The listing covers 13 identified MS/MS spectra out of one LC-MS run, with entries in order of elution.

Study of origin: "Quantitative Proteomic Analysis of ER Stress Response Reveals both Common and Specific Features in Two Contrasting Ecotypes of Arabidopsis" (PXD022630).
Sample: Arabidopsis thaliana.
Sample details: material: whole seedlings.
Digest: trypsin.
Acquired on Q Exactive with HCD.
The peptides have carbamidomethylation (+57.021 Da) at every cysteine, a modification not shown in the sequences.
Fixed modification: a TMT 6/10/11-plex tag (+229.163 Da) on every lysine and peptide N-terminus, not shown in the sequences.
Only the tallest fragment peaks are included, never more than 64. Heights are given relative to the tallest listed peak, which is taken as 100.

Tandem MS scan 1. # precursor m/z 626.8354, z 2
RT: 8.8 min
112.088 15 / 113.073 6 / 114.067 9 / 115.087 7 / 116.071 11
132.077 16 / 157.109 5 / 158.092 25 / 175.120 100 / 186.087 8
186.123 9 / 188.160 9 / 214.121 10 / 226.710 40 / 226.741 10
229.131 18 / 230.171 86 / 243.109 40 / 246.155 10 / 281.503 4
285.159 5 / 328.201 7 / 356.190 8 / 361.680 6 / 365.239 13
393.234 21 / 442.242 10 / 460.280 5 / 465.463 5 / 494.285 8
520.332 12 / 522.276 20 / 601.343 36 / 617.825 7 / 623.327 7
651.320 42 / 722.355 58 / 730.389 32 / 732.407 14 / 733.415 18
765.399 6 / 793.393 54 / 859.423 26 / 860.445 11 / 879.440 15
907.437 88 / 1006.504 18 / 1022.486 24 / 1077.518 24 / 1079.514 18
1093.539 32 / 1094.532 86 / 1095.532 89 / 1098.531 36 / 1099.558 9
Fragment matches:
175.120,y1
246.155,y2
601.343,y6
730.389,y7
859.423,y8
393.234,b1
522.276,b2
651.320,b3
722.355,b4
793.393,b5
907.437,b6
1006.504,b7
157.109,y1-H2O
158.092,y1-NH3
229.131,y2-NH3
328.201,y3-NH3
442.242,y4-NH3
365.239,a1
494.285,a2
623.327,a3
765.399,a5
879.440,a6
186.087,AN internal
186.123,NV-CO internal
214.121,NV internal
285.159,ANV internal
356.190,AANV internal
112.088,immonium R-NH3
230.171,cleaved tag
Rank 1: YEEAANVAR via the M+1 peak
Estimated probability: 90%
PTMs: only the fixed ones
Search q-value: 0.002

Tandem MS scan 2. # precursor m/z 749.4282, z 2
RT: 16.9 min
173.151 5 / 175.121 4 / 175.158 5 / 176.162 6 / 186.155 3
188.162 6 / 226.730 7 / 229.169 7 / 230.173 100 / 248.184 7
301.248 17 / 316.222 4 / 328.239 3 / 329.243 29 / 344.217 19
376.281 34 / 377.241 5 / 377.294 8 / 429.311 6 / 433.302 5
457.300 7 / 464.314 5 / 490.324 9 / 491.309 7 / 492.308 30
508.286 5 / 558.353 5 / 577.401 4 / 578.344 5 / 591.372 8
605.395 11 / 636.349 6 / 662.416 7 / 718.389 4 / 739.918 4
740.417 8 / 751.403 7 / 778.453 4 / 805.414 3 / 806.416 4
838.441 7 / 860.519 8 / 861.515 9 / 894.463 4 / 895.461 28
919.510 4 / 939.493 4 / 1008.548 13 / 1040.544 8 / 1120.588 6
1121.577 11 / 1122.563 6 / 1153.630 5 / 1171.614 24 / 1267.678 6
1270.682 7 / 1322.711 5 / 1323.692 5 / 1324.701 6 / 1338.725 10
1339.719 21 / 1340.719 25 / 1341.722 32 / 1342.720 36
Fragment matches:
376.281,y1
491.309,y2
578.344,y3
778.453,y5
344.217,b1
457.300,b2
558.353,b3
718.389,b4
805.414,b5
1120.588,b8
316.222,a1
429.311,a2
739.918,precursor-NH3++
230.173,cleaved tag
740.417,precursor-NH3++ 13C
806.416,b5 13C
1121.577,b8 13C
1122.563,b8 13C2
Rank 1: NITCSLSDK via the M+2 peak
Estimated probability: 90%
PTMs: only the fixed ones
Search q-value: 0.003

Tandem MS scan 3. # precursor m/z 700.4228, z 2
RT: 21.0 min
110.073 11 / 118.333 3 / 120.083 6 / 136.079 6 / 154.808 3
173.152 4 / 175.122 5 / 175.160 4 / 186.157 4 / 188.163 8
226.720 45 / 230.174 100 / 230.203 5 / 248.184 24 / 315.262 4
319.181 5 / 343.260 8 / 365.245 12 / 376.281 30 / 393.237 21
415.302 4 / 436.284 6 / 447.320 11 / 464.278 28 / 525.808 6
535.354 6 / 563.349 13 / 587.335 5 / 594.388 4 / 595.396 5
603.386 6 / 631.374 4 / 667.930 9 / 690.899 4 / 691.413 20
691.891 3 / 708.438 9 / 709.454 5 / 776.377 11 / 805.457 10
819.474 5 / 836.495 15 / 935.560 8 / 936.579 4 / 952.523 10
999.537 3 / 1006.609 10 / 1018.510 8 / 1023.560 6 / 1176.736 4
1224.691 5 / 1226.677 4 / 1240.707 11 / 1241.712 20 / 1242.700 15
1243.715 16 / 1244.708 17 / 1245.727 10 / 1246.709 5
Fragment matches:
376.281,y1
447.320,y2
594.388,y3
708.438,y4
836.495,y5
935.560,y6
1006.609,y7
393.237,b1
464.278,b2
563.349,b3
691.413,b4
805.457,b5
952.523,b6
1023.560,b7
819.474,y5-NH3
365.245,a1
436.284,a2
535.354,a3
120.083,immonium F
136.079,immonium Y
230.174,cleaved tag
595.396,y3 13C
936.579,y6 13C
Rank 1: YAVQNFAK via the M+1 peak
Estimated probability: 99%
PTMs: only the fixed ones
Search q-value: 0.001

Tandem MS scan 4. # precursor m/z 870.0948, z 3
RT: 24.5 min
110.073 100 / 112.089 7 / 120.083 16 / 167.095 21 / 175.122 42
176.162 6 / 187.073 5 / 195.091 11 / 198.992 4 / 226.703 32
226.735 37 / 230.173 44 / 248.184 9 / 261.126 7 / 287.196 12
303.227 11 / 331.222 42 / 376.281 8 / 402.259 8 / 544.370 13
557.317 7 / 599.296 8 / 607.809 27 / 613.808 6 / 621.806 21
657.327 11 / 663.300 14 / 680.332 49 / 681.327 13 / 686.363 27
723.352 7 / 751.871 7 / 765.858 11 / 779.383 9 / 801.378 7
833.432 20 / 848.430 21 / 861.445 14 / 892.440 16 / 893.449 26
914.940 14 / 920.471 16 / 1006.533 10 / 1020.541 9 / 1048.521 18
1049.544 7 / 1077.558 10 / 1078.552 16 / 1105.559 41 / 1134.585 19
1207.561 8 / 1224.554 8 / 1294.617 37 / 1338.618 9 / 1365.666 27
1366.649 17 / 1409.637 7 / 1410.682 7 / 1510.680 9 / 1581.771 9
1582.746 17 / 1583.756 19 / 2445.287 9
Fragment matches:
175.122,y1
680.332,y5
779.383,y6
893.449,y7
1006.533,y8
1077.558,y9
1134.585,y10
1294.617,y11
1365.666,y12
751.871,y13++
331.222,b1
557.317,b3
686.363,b4
833.432,b5
920.471,b6
1048.521,b7
1105.559,b8
621.806,b9++
657.327,b10++
765.858,b12++
801.378,b13++
914.940,b15++
663.300,y5-NH3
1583.756,b13-H2O
303.227,a1
1020.541,a7
167.095,GH-CO internal
195.091,GH internal
261.126,PY internal
110.073,immonium H
112.089,immonium R-NH3
120.083,immonium F
230.173,cleaved tag
681.327,y5 13C
1078.552,y9 13C
1366.649,y12 13C
Rank 1: TPEEFSQGHACGAINVPYMNR via the M+1 peak
Estimated probability: 99%
PTMs: only the fixed ones
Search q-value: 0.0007

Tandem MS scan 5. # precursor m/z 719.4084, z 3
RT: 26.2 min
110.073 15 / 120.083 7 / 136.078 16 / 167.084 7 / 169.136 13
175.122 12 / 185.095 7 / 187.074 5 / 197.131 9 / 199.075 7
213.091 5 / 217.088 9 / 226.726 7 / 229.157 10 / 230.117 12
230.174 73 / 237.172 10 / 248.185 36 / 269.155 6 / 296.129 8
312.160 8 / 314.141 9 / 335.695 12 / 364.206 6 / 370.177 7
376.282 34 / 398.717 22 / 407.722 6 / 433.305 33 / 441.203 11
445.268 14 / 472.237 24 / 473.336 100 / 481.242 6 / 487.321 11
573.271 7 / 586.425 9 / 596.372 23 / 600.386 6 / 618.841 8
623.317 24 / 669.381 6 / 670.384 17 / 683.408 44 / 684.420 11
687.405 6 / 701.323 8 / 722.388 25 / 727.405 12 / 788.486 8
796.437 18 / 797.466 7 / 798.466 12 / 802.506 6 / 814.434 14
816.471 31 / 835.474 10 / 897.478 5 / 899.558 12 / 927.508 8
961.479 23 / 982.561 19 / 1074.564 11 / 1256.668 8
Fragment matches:
376.282,y1
433.305,y2
596.372,y3
683.408,y4
982.561,y7
445.268,b2
670.384,b4
727.405,b5
814.434,b6
961.479,b7
1074.564,b8
897.478,y15-H2O++
796.437,b6-H2O
370.177,PQGS internal
136.078,immonium Y
230.174,cleaved tag
684.420,y4 13C
Rank 1: NTPQGSM(+15.99)LVGEISYGK via the M+1 peak
Estimated probability: 90%
PTMs: oxidation on M7
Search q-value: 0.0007

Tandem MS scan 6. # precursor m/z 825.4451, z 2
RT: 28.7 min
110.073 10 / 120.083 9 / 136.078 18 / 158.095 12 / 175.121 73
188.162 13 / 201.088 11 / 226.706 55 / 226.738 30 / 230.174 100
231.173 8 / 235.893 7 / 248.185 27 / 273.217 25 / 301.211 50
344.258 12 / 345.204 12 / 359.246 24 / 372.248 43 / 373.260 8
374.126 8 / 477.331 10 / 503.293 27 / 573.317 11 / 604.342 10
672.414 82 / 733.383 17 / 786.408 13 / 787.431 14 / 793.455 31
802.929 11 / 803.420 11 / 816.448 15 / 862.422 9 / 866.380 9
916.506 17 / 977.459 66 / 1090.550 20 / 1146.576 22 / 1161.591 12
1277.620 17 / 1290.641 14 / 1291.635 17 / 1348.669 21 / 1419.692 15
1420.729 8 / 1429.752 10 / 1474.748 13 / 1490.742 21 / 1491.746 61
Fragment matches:
175.121,y1
359.246,y3
672.414,y6
787.431,y7
916.506,y8
1146.576,y10
1277.620,y11
1348.669,y12
301.211,b1
372.248,b2
503.293,b3
604.342,b4
733.383,b5
862.422,b6
977.459,b7
1090.550,b8
1161.591,b9
1290.641,b10
1474.748,b12
158.095,y1-NH3
273.217,a1
344.258,a2
201.088,AE internal
374.126,EED internal
230.174,cleaved tag
231.173,cleaved tag 13C
1291.635,b10 13C
Rank 1: AAMTEEDLAELAR via the M+1 peak
Estimated probability: 99%
PTMs: only the fixed ones
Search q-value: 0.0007

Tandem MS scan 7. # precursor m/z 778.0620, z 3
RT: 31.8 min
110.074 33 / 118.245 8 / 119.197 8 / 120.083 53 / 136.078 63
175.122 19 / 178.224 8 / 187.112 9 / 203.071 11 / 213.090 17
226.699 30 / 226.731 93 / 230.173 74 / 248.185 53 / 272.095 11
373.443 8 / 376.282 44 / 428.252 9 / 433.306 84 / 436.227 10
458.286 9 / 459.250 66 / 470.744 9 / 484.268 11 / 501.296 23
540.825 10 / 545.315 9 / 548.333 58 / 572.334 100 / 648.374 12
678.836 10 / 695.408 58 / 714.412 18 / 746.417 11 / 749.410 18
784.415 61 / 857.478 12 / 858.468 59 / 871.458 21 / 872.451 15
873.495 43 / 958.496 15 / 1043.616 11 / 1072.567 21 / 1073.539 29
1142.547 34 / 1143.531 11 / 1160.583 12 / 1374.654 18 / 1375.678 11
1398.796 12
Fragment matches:
376.282,y1
433.306,y2
548.333,y3
695.408,y4
858.468,y5
1072.567,y7
459.250,b3
572.334,b4
784.415,b6
871.458,b7
958.496,b8
1374.654,b12
678.836,y10-NH3++
1142.547,b10-H2O
187.112,SV internal
203.071,DS internal
213.090,PD internal
120.083,immonium F
136.078,immonium Y
230.173,cleaved tag
872.451,b7 13C
1143.531,b10-H2O 13C
1375.678,b12 13C
Rank 1: GGDLPDSSDSVDVYFDGK via the M+1 peak
Estimated probability: 99%
PTMs: only the fixed ones
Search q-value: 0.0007

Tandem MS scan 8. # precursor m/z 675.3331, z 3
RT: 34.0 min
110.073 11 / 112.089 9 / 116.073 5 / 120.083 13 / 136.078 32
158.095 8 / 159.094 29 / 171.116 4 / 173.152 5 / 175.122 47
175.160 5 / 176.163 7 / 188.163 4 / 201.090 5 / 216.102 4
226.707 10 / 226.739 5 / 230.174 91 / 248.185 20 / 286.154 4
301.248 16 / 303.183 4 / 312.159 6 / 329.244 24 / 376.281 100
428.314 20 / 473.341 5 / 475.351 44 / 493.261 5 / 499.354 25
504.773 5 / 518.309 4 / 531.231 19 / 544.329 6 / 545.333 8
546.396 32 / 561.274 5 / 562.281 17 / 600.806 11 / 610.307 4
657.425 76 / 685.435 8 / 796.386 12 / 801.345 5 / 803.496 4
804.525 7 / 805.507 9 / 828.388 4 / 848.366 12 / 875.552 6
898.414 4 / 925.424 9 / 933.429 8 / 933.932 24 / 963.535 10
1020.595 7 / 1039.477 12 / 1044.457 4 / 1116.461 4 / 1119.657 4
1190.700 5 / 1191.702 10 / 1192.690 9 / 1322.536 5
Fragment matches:
175.122,y1
303.183,y2
610.307,y5
796.386,y6
925.424,y7
1039.477,y8
329.244,b1
428.314,b2
499.354,b3
685.435,b4
158.095,y1-NH3
286.154,y2-NH3
1322.536,y10-NH3
301.248,a1
112.089,immonium R-NH3
136.078,immonium Y
159.094,immonium W
230.174,cleaved tag
Rank 1: VVAWYDNEWGYSQR with a sodium ion in place of a proton (+21.982 Da); the site is not settled
Estimated probability: 90%

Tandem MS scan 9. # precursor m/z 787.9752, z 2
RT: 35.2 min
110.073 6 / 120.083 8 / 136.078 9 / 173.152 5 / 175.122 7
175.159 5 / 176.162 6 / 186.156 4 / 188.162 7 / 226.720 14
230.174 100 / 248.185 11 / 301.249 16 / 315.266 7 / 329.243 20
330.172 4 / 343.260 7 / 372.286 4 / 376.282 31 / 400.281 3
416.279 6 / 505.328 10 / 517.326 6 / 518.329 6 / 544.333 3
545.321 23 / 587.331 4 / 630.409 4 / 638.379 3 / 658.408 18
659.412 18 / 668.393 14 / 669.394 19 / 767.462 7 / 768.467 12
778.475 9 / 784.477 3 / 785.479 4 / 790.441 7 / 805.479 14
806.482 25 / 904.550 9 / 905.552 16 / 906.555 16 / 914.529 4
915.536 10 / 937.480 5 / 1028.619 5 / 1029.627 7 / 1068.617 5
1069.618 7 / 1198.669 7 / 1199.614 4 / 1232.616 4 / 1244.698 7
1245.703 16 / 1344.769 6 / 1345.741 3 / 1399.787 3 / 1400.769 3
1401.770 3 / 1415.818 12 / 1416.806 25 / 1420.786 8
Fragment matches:
376.282,y1
505.328,y2
668.393,y3
767.462,y4
914.529,y5
329.243,b1
416.279,b2
545.321,b3
658.408,b4
805.479,b5
904.550,b6
301.249,a1
517.326,a3
630.409,a4
330.172,SEL internal
120.083,immonium F
136.078,immonium Y
230.174,cleaved tag
518.329,a3 13C
659.412,b4 13C
669.394,y3 13C
768.467,y4 13C
806.482,b5 13C
905.552,b6 13C
906.555,b6 13C2
915.536,y5 13C
Rank 1: VSELFVYEK via the M+3 peak
Estimated probability: 99%
PTMs: only the fixed ones
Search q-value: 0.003

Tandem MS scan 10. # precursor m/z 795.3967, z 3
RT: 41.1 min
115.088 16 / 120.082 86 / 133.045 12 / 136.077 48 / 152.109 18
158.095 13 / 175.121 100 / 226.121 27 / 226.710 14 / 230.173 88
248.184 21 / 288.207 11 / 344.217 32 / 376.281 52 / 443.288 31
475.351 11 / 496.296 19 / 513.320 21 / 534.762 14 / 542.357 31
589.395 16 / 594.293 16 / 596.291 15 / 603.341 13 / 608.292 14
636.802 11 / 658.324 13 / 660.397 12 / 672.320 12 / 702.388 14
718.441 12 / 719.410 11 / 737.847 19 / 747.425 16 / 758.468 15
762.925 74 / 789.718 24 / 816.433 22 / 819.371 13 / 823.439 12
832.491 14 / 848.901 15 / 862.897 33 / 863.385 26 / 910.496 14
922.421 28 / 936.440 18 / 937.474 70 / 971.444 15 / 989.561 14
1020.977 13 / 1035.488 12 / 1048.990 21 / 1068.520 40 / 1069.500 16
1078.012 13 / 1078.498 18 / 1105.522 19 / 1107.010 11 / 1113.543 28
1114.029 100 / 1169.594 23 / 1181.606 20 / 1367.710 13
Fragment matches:
175.121,y1
288.207,y2
513.320,y4
660.397,y5
747.425,y6
910.496,y7
1169.594,y10
971.444,y16++
1020.977,y17++
344.217,b1
443.288,b2
542.357,b3
702.388,b4
816.433,b5
158.095,y1-NH3
496.296,y4-NH3
789.718,precursor-NH3+++
120.082,immonium F
133.045,immonium C(cam)
136.077,immonium Y
230.173,cleaved tag
Rank 1: NVVCNFTEGAMYSFPQIR and a sodium ion in place of a proton (+21.982 Da), position not fixed by the fragments
Estimated probability: 90%

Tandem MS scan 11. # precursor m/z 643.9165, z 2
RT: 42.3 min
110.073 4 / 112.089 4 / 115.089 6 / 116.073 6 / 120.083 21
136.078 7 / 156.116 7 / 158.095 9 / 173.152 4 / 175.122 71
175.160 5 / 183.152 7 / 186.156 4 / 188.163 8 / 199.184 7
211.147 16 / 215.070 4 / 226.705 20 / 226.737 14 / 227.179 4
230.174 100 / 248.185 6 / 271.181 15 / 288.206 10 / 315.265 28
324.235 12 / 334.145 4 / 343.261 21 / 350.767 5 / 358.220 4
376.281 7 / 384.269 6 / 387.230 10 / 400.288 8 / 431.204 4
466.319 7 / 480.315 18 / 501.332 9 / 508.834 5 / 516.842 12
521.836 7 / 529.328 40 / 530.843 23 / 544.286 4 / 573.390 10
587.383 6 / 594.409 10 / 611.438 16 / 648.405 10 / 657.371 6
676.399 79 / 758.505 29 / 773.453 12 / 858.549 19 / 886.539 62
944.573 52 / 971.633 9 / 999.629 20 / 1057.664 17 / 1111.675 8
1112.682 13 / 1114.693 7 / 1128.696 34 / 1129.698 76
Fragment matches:
175.122,y1
288.206,y2
611.438,y5
758.505,y6
944.573,y8
343.261,b1
529.328,b3
676.399,b4
773.453,b5
886.539,b6
999.629,b7
158.095,y1-NH3
271.181,y2-NH3
384.269,y3-NH3
594.409,y5-NH3
315.265,a1
501.332,a3
648.405,a4
858.549,a6
971.633,a7
183.152,PL-CO internal
199.184,LI-CO internal
211.147,PL internal
227.179,LI internal
324.235,PLI internal
334.145,GEF internal
358.220,FPL internal
431.204,GEFP internal
112.089,immonium R-NH3
120.083,immonium F
230.174,cleaved tag
Rank 1: IGEFPLIIR
Estimated probability: 99%
PTMs: only the fixed ones
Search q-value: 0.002

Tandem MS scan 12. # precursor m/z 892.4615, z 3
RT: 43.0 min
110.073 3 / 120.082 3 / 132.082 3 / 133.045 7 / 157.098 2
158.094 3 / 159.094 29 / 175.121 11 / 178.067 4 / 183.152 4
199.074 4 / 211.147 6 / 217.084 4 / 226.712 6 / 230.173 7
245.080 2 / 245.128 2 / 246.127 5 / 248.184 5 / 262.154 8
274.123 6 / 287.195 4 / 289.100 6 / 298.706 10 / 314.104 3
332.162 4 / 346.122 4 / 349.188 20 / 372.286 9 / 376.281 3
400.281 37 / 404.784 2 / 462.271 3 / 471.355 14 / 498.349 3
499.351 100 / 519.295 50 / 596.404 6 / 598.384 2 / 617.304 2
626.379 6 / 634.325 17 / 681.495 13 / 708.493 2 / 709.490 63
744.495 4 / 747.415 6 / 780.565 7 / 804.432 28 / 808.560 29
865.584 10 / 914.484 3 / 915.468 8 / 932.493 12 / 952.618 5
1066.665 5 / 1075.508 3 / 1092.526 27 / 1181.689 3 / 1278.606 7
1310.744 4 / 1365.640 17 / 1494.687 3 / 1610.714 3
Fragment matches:
175.121,y1
262.154,y2
349.188,y3
462.271,y4
519.295,y5
634.325,y6
747.415,y7
804.432,y8
932.493,y9
1092.526,y10
1278.606,y11
1365.640,y12
1494.687,y13
287.195,b1
400.281,b2
499.351,b3
596.404,b4
709.490,b5
808.560,b6
865.584,b7
952.618,b8
1066.665,b9
1181.689,b10
1310.744,b11
158.094,y1-NH3
245.128,y2-NH3
332.162,y3-NH3
914.484,y9-H2O
915.468,y9-NH3
372.286,a2
471.355,a3
681.495,a5
780.565,a6
157.098,VG internal
183.152,PL-CO internal
199.074,ES-H2O internal
211.147,PL internal
217.084,ES internal
245.080,N(+0.98)E internal
246.127,SW-CO internal
274.123,SW internal
289.100,CQ internal
346.122,CQG internal
133.045,immonium C(cam)
159.094,immonium W
230.173,cleaved tag
Rank 1: GLVPLVGSNN(+0.98)ESWCQGLDGLSSR
Estimated probability: 90%
Runners-up: GLVPLVGSN(+0.98)NESWCQGLDGLSSR [10%]
Too few site-determining ions to place the modification firmly.
PTMs: deamidation on N10
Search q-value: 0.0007

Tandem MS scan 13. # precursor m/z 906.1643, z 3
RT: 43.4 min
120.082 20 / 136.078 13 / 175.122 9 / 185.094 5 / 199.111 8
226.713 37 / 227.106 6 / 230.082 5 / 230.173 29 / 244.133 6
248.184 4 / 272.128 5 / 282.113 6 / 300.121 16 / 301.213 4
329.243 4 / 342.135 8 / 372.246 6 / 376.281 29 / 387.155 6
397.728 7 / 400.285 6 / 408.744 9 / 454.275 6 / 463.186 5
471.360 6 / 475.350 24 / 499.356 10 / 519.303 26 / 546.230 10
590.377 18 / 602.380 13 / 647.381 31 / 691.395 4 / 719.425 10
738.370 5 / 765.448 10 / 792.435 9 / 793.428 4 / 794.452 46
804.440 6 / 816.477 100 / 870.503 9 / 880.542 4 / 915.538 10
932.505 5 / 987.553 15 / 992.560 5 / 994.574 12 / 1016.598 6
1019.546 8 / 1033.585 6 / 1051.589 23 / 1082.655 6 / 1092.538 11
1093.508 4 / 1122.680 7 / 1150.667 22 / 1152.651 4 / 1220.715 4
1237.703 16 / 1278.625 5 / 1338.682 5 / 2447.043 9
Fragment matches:
376.281,y1
475.350,y2
590.377,y3
719.425,y4
816.477,y5
408.744,y5++
915.538,y6
1016.598,y7
301.213,b1
372.246,b2
647.381,b4
794.452,b5
994.574,b7
1051.589,b8
1150.667,b9
1237.703,b10
1033.585,b8-H2O
1122.680,a9
185.094,SP internal
199.111,PE-CO internal
227.106,PE internal
244.133,SGV internal
272.128,SPS internal
282.113,PSD-H2O internal
300.121,PSD internal
342.135,PED internal
387.155,SPSD internal
463.186,PSDY internal
120.082,immonium F
136.078,immonium Y
230.173,cleaved tag
Rank 1: AAFQFISGVSPSDYTVPEDVK via the M+1 peak
Estimated probability: 99%
PTMs: only the fixed ones
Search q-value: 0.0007